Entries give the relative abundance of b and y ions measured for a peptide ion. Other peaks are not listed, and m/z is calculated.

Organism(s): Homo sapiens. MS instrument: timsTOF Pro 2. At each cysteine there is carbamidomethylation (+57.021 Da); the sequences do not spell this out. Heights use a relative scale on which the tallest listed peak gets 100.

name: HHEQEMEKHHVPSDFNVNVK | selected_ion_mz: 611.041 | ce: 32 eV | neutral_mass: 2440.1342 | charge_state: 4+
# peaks
- 404.168,"5.26" "b3"
- 459.293,"47.36" "y4"
- 510.261,"49.12" "y9(2+)"
- 559.796,"49.12" "y10(2+)"
- 573.336,"50.88" "y5"
- 593.757,"100.00" "b9(2+)"
- 662.286,"58.50" "b10(2+)"
- 696.855,"5.85" "y12(2+)"
- 711.820,"73.68" "b11(2+)"
- 720.404,"68.41" "y6"
- 792.309,"23.39" "b6"
- 803.863,"39.77" "b13(2+)"
- 835.431,"47.36" "y7"
- 890.944,"74.27" "y15(2+)"
- 921.352,"31.01" "b7"
- 922.463,"60.25" "y8"
- 991.932,"63.72" "b16(2+)"
- 1019.494,"16.37" "y17(2+)"
- 1019.516,"46.78" "y9"
- 1049.447,"38.60" "b8"
END

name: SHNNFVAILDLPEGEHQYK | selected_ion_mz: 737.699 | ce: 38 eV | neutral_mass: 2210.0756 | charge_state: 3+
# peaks
- 339.141,"52.15" "b3"
- 350.164,"55.57" "b6(2+)"
- 385.683,"76.07" "b7(2+)"
- 438.235,"4.27" "y3"
- 442.225,"46.14" "b8(2+)"
- 453.184,"29.91" "b4"
- 494.230,"84.62" "y8(2+)"
- 550.772,"40.60" "y9(2+)"
- 556.280,"23.07" "b10(2+)"
- 575.294,"47.00" "y4"
- 600.253,"61.52" "b5"
- 608.286,"50.00" "y10(2+)"
- 664.828,"11.11" "y11(2+)"
- 699.321,"58.98" "b6"
- 704.336,"52.98" "y5"
- 761.358,"38.45" "y6"
- 770.358,"100.00" "b7"
- 806.422,"36.74" "y14(2+)"
- 883.442,"98.29" "b8"
- 887.431,"19.23" "b16(2+)"
- 890.400,"83.35" "y7"
- 951.461,"59.42" "b17(2+)"
- 987.453,"95.70" "y8"
- 994.000,"41.87" "y17(2+)"
- 996.526,"21.79" "b9"
- 1032.992,"52.15" "b18(2+)"
- 1062.529,"3.85" "y18(2+)"
- 1100.537,"25.22" "y9"
- 1111.553,"42.31" "b10"
- 1215.564,"56.01" "y10"
- 1224.637,"29.49" "b11"
- 1328.648,"27.34" "y11"
END

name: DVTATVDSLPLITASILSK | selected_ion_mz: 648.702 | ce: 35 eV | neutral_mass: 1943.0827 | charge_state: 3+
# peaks
- 215.103,"58.94" "b2"
- 316.150,"48.41" "b3"
- 387.187,"43.68" "b4"
- 460.313,"32.64" "y4"
- 488.235,"56.30" "b5"
- 521.829,"100.00" "y10(2+)"
- 547.345,"23.16" "y5"
- 587.304,"50.00" "b6"
- 618.382,"33.15" "y6"
- 719.430,"51.56" "y7"
- 789.362,"23.68" "b8"
- 832.514,"30.52" "y8"
- 902.447,"36.30" "b9"
- 945.598,"38.43" "y9"
- 1042.651,"21.06" "y10"
- 1242.767,"45.80" "y12"
- 1357.794,"47.36" "y13"
END

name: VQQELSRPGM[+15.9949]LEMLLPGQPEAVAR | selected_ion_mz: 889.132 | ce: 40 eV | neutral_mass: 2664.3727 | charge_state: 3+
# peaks
- 345.224,"35.79" "y3"
- 356.193,"37.87" "b3"
- 462.749,"37.04" "y9(2+)"
- 485.235,"16.46" "b4"
- 598.320,"38.28" "b5"
- 642.357,"29.64" "y6"
- 685.352,"46.51" "b6"
- 758.368,"30.86" "b13(2+)"
- 770.416,"20.58" "y7"
- 814.910,"39.50" "b14(2+)"
- 827.437,"55.96" "y8"
- 841.453,"20.58" "b7"
- 871.452,"35.79" "b15(2+)"
- 912.971,"31.27" "y17(2+)"
- 924.490,"100.00" "y9"
- 948.490,"36.62" "b17(2+)"
- 1034.537,"22.63" "y19(2+)"
- 1037.574,"20.98" "y10"
- 1150.658,"18.52" "y11"
- 1219.630,"16.87" "y22(2+)"
END

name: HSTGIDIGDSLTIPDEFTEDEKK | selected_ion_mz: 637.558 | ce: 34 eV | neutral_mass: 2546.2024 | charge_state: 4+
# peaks
- 383.167,"14.40" "b4"
- 404.250,"23.34" "y3"
- 448.709,"20.18" "b9(2+)"
- 496.251,"29.98" "b5"
- 519.277,"21.33" "y4"
- 611.278,"100.00" "b6"
- 619.283,"32.86" "y10(2+)"
- 648.320,"12.96" "y5"
- 675.825,"31.42" "y11(2+)"
- 724.362,"28.25" "b7"
- 726.349,"15.84" "y12(2+)"
- 749.368,"20.18" "y6"
- 781.384,"18.44" "b8"
- 782.891,"33.42" "y13(2+)"
- 826.394,"32.86" "b16(2+)"
- 826.407,"35.16" "y14(2+)"
- 896.411,"12.10" "b9"
- 896.436,"16.71" "y7"
- 912.431,"18.74" "y16(2+)"
- 983.443,"11.24" "b10"
- 1025.479,"25.66" "y8"
- 1026.486,"19.02" "y18(2+)"
- 1096.527,"14.70" "b11"
- 1140.505,"29.98" "y9"
- 1205.579,"2.59" "y22(2+)"
- 1237.558,"35.74" "y10"
- 1451.690,"18.74" "y12"
END

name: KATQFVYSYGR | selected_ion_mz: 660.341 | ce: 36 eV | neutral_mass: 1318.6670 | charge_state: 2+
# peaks
- 200.139,"100.00" "b2"
- 395.204,"61.38" "y3"
- 482.236,"34.08" "y4"
- 645.299,"62.89" "y5"
- 744.367,"38.65" "y6"
- 891.436,"31.05" "y7"
- 1019.495,"27.27" "y8"
END